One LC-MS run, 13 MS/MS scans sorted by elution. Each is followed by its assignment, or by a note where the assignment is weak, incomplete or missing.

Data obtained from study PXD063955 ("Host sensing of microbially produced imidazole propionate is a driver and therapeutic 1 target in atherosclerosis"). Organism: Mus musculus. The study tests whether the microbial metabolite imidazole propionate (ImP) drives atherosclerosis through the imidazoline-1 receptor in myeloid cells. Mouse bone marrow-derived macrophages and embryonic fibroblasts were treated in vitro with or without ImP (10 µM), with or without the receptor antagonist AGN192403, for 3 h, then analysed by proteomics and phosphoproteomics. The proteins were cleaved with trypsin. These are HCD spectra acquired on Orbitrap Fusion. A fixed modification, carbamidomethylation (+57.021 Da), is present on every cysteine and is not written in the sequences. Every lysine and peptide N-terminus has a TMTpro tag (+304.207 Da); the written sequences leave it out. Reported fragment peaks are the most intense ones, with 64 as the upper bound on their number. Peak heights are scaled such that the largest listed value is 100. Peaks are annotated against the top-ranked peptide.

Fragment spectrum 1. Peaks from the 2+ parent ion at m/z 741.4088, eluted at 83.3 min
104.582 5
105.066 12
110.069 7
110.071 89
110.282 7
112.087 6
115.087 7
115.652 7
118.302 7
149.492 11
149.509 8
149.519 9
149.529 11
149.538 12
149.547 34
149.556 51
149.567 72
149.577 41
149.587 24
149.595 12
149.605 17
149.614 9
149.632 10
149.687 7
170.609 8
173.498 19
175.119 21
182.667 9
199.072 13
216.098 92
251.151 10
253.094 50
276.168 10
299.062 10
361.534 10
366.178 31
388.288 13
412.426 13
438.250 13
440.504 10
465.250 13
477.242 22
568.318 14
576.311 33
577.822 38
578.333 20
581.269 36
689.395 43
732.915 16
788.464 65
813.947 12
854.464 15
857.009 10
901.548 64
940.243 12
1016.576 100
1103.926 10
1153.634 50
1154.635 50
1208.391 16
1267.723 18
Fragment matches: no assignments
Best hit: no reliable match
Neutral mass: 1480.803 Da

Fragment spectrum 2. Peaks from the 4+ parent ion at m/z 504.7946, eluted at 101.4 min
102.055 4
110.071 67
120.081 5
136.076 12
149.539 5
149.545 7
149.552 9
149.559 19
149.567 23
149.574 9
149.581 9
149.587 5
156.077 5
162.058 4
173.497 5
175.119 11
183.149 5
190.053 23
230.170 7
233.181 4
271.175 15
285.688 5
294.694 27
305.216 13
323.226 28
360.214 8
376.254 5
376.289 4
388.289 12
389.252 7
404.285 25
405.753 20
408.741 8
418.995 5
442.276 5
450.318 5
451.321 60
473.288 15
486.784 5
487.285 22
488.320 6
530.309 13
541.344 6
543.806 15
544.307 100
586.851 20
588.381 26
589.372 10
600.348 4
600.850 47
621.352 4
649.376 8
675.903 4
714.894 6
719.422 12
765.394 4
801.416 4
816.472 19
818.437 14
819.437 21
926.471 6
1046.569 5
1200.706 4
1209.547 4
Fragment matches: no assignments
Best hit: no peptide assigned
Neutral mass: 2015.149 Da

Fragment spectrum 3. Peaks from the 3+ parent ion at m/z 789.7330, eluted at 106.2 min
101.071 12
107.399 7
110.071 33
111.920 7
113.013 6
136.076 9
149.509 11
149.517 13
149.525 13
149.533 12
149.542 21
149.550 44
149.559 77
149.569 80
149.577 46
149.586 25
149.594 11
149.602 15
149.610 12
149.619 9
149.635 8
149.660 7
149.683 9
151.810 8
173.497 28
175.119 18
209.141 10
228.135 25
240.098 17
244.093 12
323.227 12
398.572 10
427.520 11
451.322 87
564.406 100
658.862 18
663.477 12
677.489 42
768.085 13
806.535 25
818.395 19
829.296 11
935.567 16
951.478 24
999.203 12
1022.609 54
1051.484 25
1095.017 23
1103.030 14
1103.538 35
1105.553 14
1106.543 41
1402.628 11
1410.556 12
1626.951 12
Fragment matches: no assignments
Best hit: no peptide assigned
Neutral mass: 2366.177 Da

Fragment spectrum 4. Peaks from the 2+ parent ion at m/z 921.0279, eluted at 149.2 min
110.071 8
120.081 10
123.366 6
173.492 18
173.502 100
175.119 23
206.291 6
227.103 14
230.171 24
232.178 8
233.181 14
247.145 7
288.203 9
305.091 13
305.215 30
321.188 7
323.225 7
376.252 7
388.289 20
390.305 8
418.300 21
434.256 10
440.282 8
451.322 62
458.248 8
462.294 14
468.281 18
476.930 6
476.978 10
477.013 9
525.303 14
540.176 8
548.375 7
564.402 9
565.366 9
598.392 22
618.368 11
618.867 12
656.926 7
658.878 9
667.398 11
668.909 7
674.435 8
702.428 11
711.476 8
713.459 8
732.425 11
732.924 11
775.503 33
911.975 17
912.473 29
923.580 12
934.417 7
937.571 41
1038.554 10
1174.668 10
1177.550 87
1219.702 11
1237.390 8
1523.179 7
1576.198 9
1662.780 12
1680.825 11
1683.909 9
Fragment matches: 451.322 = y1; 775.503 = y4; 305.215 = intact tag; 468.281 = b1; 525.303 = b2; 1219.702 = y8; 564.402 = y2; 658.878 = y9^2; 440.282 = a1
Best hit: YGPPPSYPNLK, likely
Neutral mass: 1840.041 Da

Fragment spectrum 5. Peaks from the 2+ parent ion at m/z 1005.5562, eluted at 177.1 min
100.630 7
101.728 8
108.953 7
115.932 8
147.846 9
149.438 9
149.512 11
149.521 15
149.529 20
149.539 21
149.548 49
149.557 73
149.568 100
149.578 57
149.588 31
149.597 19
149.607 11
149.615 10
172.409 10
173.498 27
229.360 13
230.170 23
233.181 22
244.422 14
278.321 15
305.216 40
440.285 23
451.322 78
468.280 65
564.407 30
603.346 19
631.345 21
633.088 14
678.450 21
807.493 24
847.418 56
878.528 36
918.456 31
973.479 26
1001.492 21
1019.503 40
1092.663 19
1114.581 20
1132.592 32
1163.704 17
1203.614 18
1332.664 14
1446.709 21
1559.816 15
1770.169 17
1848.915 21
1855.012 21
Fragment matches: no assignments
Best hit: no peptide assigned
Neutral mass: 2009.098 Da

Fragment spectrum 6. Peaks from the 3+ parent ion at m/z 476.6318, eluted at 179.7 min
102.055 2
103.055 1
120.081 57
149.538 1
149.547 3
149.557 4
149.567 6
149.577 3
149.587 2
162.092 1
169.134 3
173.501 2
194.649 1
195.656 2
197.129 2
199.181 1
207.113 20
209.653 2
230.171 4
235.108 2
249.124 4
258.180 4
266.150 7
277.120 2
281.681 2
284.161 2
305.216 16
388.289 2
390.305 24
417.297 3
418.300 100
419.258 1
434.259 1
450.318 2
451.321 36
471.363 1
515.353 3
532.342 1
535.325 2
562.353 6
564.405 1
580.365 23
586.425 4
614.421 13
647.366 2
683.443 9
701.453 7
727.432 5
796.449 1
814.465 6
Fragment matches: no assignments
Best hit: unidentified
Neutral mass: 1426.874 Da

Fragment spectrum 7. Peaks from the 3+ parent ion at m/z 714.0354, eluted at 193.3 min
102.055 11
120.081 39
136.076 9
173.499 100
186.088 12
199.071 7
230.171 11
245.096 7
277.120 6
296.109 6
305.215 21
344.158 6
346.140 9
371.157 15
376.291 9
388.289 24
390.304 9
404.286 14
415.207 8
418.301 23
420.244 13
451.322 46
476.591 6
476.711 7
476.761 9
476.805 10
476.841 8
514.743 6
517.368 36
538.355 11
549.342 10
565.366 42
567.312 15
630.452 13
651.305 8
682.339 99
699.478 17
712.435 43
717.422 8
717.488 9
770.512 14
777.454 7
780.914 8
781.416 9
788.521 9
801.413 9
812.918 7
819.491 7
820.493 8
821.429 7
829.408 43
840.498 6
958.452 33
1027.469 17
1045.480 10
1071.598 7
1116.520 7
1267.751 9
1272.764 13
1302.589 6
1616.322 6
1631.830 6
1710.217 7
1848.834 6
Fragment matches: no assignments
Best hit: not identified
Neutral mass: 2139.084 Da
Some peaks fit a peptide that may have been co-isolated: DFDFESANAQFNK, charge 3, m/z 714.37; its peaks: 451.322 = y1; 565.366 = y2; 567.312 = b2; 682.339 = b3; 712.435 = y3; 829.408 = b4; 958.452 = b5; 1045.480 = b6; 1116.520 = b7

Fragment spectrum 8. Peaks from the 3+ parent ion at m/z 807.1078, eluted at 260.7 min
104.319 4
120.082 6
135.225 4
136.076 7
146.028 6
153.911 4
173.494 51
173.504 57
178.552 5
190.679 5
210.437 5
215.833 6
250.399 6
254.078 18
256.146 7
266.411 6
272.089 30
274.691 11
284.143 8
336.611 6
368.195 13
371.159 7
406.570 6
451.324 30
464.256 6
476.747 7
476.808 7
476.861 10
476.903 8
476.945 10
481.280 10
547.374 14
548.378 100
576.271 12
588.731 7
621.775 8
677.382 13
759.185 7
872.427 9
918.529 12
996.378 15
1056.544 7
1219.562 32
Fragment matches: 548.378 = y2; 451.324 = y1; 274.691 = y2^2; 476.808 = b3^2; 1056.544 = y6; 464.256 = y5^2
Best hit: KSQPGPCEMM(ox)TPK, unlikely; or KSQPGPCEM(ox)MTPK, unlikely
The fragments leave the site open.
Neutral mass: 2418.302 Da

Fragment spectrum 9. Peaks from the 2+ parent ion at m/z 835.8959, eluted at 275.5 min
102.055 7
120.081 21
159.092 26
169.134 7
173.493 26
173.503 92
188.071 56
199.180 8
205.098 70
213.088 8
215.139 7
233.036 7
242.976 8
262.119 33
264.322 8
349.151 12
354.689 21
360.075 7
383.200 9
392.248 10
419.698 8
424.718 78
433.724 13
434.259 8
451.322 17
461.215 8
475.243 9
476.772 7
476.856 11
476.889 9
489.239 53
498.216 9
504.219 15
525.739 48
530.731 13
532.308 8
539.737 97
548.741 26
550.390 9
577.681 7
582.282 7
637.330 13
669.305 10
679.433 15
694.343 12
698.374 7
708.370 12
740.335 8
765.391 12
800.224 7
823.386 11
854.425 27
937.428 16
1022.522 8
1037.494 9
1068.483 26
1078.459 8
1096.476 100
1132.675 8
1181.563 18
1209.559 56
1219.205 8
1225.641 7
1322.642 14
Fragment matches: no assignments
Best hit: no peptide assigned
Neutral mass: 1669.777 Da

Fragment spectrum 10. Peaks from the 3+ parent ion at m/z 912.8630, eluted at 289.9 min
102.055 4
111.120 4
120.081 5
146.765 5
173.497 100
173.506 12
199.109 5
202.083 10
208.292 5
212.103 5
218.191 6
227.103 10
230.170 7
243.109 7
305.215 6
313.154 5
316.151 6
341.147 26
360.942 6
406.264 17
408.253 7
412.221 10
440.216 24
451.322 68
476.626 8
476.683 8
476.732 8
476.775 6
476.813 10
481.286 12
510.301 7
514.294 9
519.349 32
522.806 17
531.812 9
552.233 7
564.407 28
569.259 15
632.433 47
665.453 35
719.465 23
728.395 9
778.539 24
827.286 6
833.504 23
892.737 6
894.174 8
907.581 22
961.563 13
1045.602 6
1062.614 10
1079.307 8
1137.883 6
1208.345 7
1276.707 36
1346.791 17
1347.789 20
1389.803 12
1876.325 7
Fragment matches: no assignments
Best hit: no peptide assigned
Neutral mass: 2735.567 Da
Some peaks fit a peptide that may have been co-isolated: TILSNQTVDIPENVEITLK, charge 3, m/z 912.53; its peaks: 451.322 = y1; 519.349 = b2; 564.407 = y2; 632.433 = b3; 665.453 = y3; 719.465 = b4; 778.539 = y4; 833.504 = b5; 907.581 = y5; 961.563 = b6; 1062.614 = b7; 1276.707 = b9; 1346.791 = y9

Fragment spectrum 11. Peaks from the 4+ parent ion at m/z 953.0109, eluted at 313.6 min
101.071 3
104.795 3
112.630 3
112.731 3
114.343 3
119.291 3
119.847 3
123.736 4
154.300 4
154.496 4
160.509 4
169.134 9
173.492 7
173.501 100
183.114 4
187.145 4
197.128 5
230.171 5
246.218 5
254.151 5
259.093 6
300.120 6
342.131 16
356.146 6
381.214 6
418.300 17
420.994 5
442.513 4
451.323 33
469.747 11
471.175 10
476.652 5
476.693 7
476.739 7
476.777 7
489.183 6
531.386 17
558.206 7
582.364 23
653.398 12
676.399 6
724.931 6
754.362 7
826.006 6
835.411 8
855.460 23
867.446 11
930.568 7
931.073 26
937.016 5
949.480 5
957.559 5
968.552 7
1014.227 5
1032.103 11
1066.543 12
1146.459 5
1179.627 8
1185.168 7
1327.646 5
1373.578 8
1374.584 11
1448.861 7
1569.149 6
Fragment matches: no assignments
Best hit: no peptide assigned
Neutral mass: 3808.014 Da

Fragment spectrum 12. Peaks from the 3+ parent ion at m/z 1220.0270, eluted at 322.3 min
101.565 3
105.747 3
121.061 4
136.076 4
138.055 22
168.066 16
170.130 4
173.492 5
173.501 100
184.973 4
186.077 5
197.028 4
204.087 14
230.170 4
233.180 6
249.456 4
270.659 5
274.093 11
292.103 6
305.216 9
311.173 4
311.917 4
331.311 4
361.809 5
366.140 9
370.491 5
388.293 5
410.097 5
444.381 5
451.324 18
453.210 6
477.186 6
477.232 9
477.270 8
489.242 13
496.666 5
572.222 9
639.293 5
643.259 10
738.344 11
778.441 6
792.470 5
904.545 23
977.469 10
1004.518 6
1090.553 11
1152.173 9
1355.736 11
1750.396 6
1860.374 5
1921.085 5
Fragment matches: no assignments
Best hit: no peptide assigned
Neutral mass: 3657.059 Da

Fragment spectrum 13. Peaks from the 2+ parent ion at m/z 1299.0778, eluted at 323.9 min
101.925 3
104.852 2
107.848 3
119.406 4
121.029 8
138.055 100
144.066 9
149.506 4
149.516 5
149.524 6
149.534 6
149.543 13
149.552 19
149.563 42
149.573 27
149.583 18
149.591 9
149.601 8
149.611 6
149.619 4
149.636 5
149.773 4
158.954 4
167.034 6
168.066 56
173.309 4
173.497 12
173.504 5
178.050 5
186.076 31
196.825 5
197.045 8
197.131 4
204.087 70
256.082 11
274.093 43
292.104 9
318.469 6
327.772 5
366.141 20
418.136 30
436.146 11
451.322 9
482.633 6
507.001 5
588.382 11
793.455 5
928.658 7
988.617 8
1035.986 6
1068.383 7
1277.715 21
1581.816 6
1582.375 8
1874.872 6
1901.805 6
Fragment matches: no assignments
Best hit: no peptide assigned
Neutral mass: 2596.141 Da